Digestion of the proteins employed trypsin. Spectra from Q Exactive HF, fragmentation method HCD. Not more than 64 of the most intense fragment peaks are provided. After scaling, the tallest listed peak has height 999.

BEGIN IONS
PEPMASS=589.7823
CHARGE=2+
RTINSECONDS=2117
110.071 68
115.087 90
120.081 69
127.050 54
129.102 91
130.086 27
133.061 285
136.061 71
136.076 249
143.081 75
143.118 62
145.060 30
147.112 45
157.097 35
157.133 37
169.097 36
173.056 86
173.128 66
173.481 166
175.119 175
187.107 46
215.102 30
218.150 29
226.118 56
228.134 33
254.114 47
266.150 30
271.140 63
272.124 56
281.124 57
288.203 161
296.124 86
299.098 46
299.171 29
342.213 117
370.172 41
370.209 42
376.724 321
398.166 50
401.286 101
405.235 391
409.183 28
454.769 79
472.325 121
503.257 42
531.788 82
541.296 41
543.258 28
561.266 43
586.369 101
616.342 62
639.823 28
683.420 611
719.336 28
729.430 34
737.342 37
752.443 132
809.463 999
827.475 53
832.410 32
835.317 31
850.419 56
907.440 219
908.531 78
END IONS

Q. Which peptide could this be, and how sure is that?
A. GDVGS[Phospho]PNAILR
Chance of being right: 99%

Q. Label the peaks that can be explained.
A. 175.12 = y(1) | 288.20 = y(2) | 401.29 = y(3) | 472.33 = y(4) | 586.37 = y(5) | 683.42 = y(6) | 342.21 = y(6)^2 | 850.42 = y(7) | 907.44 = y(8) | 561.27 = y(10)^2 | 173.06 = b(2) | 272.12 = b(3) | 752.44 = y(7)-98 | 832.41 = y(7)-18 | 376.72 = y(7)-98^2 | 809.46 = y(8)-98 | 405.24 = y(8)-98^2 | 908.53 = y(9)-98 | 454.77 = y(9)-98^2 | 254.11 = b(3)-18 | 398.17 = b(5)-98 | 145.06 = a(2) | 129.10 = int VG-28 | 157.10 = int VG | 187.11 = int DV-28 | 215.10 = int DV | 299.17 = int NAI

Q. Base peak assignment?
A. Ion: y(8)-98. m/z: 809.463. Corresponds to the last 8 residues (GSPNAILR), charge 1+ after loss of phosphoric acid.

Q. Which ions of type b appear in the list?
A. b2 and b3.

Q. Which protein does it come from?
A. Isocitrate/isopropylmalate family dehydrogenase (K1I37_04650, T0BQK4), residues 80 to 90.

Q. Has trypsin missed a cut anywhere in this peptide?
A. The peptide contains none.